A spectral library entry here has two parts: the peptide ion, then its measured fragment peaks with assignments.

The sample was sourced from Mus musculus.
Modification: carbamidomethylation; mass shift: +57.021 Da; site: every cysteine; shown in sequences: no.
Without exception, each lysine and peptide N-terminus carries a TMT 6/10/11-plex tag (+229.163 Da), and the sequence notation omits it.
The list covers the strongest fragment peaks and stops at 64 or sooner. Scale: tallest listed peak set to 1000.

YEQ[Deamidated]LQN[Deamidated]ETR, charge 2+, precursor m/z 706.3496
110.072/241
112.087/87 = imm(R-NH3)
115.087/79
116.071/97
120.081/54
136.076/170 = imm(Y)
144.077/58
158.093/267 = y1-NH3
167.082/48
173.150/91
175.120/534 = y1
185.093/64
186.153/145
197.129/43
210.123/44
213.088/77 = internal ET-H2O
217.083/52 = internal N[Deamidated]E-CO
225.124/47
227.067/54 = internal N[Deamidated]E-H2O
230.171/1000 = whole tag
231.098/54 = internal ET
232.141/71
241.083/52 = internal EQ[Deamidated]-H2O
241.130/51
242.150/68 = internal LQ
244.093/101 = internal QN[Deamidated]
245.077/67 = internal N[Deamidated]E
248.181/48
259.093/125 = internal EQ[Deamidated]
259.141/172 = y2-NH3
276.167/761 = y2
293.114/49
357.178/63 = internal LQN[Deamidated]
365.239/170 = a1
370.172/48
376.277/156
387.200/88 = y3-H2O
393.234/247 = b1
405.210/474 = y3
422.157/56
494.282/125 = a2
503.210/55 = y4-NH3
520.237/75 = y4
522.277/370 = b2
623.325/245 = a3
648.297/51 = y5
651.320/766 = b3
663.298/61
677.327/64
736.410/114 = a4
761.381/174 = y6
764.405/274 = b4
781.431/59
890.424/113 = y7
892.464/97 = b5
1007.491/296 = b6
1019.468/98 = y8
1136.535/58 = b7
1182.530/74
1239.552/182
1254.566/52
1255.571/52
1256.577/342
1257.576/426
How sure: almost certain, 99%

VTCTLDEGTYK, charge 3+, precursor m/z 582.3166
110.072/150
120.081/1000
143.119/40
167.082/64
171.114/42
173.093/43
185.093/34
185.129/51
187.145/60
191.119/43
194.093/34
195.077/111
197.129/91
201.088/163
201.124/86
203.103/78
212.104/78
213.088/96
215.140/126
217.098/129
229.119/37
230.171/273 = whole tag
231.098/177
235.109/196
243.135/48
257.172/190
263.103/237
272.125/69
284.125/46
291.677/52
296.162/40
301.245/49 = a1
312.156/65
313.714/47
314.172/65
326.172/65
329.240/131 = b1
330.131/44
344.183/86
360.157/36
376.277/480 = y1
401.168/56
413.754/56
430.288/111 = b2
460.953/43
473.330/82
499.310/84
513.336/579
513.794/44
562.324/51 = a3
590.319/154 = b3
600.357/34
626.421/199
647.341/58
663.372/122 = a4
673.357/108 = b4-H2O
691.367/285 = b4
755.465/113
776.457/54 = a5
804.452/92 = b5
826.502/137
912.434/72
955.545/79
1026.583/87
How sure: highly likely, 90%

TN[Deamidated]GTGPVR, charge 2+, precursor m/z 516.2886
110.061/69
110.072/78
112.087/64 = imm(R-NH3)
116.071/71
136.076/52
155.082/118
157.134/54
158.093/103 = y1-NH3
159.077/55
169.134/120
171.113/86
173.150/125
175.120/658 = y1
183.150/52
186.153/103
197.129/93
199.108/94
201.124/102
211.145/57
217.119/122
230.171/996 = whole tag
248.182/55
293.656/101
301.244/309
303.224/56 = a1
312.192/57
322.167/98
329.239/501
331.219/84 = b1
354.214/195 = y3-NH3
376.277/155
386.260/91
402.292/65
411.236/152 = y4-NH3
428.263/73 = y4
430.287/237
440.735/192
446.246/339 = b2
457.298/95
494.275/104
499.309/80
503.268/98 = b3
535.300/68
569.304/57 = y6-NH3
576.321/116 = a4
586.332/815 = y6
604.316/173 = b4
617.311/95
633.343/79 = a5
643.326/100 = b5-H2O
644.349/83
661.337/1000 = b5
691.383/83
692.387/181
701.359/119 = y7
758.389/81 = b6
802.408/131
829.464/168 = a7
832.428/69
833.426/74
857.458/77 = b7
859.431/132
876.455/605
877.453/758
How sure: almost certain, 99%

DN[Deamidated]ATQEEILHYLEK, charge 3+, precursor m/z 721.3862
110.072/1000 = imm(H)
120.081/321
133.044/87
136.076/165 = imm(Y)
155.082/94
175.120/68
183.150/55
199.108/95
201.124/67
226.120/92
227.104/238
230.171/576 = whole tag
240.099/58 = internal QE-H2O
241.083/82 = internal EE-H2O
248.182/162
251.151/101 = internal LH
258.109/67 = internal QE
259.093/70 = internal EE
273.136/135 = internal HY-CO
298.141/54
301.130/132 = internal HY
307.654/101
340.188/146
341.691/186
345.198/88 = b1
371.684/67
376.277/532 = y1
384.236/68
396.204/78
398.233/89
414.215/65 = internal LHY
430.288/58
445.211/73
447.315/131
447.768/67
460.226/240 = b2
505.320/383 = y2
531.263/247 = b3
562.229/52
604.317/52 = a4
614.301/121 = b4-H2O
618.405/539 = y3
632.311/289 = b4
649.375/123
682.376/113
732.377/67 = a5
732.454/75
733.458/89
737.400/74
760.370/327 = b5
771.496/63
781.469/556 = y4
795.460/53
822.468/60
861.419/83 = a6
889.414/415 = b6
903.564/61
918.528/183 = y5
990.462/144 = a7
1002.633/68
1018.457/881 = b7
1103.546/57 = a8
1131.542/258 = b8
1244.626/104 = b9
How sure: almost certain, 99%

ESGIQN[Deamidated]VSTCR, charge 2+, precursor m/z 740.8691
110.072/188
112.087/98 = imm(R-NH3)
116.071/82
120.081/99
133.043/188 = imm(C(cam))
136.076/119
155.082/68
158.093/120 = y1-NH3
159.077/58
171.077/65
173.129/110
173.150/80
175.120/413 = y1
186.153/101
187.072/79
187.108/73 = internal VS
188.160/86
201.124/66
203.060/67
230.171/1000 = whole tag
244.093/161 = internal QN[Deamidated]
248.181/149
251.103/86
262.086/89 = internal TC
284.125/60
316.151/57
318.123/309 = y2-NH3
331.219/275 = a1
335.150/93 = y2
357.178/58 = internal IQN[Deamidated]
359.213/440 = b1
376.277/251
418.251/107 = a2
419.171/99 = y3-NH3
436.198/59 = y3
446.245/155 = b2
473.330/103
501.230/79
503.267/494 = b3
506.203/89 = y4-NH3
523.230/122 = y4
588.356/197 = a4
604.288/77 = y5-H2O
616.352/436 = b4
622.299/860 = y5
676.345/97
737.325/108 = y6
744.409/171 = b5
787.452/62
842.413/64 = b6-NH3
859.438/955 = b6
865.385/59 = y7
958.507/96 = b7
1027.527/61 = b8-H2O
1035.493/92 = y9
1045.539/66 = b8
1122.523/212 = y10
1251.568/62
1279.572/57
1306.585/61
1308.586/71
1322.602/169
1323.604/394
1325.613/280
How sure: almost certain, 99%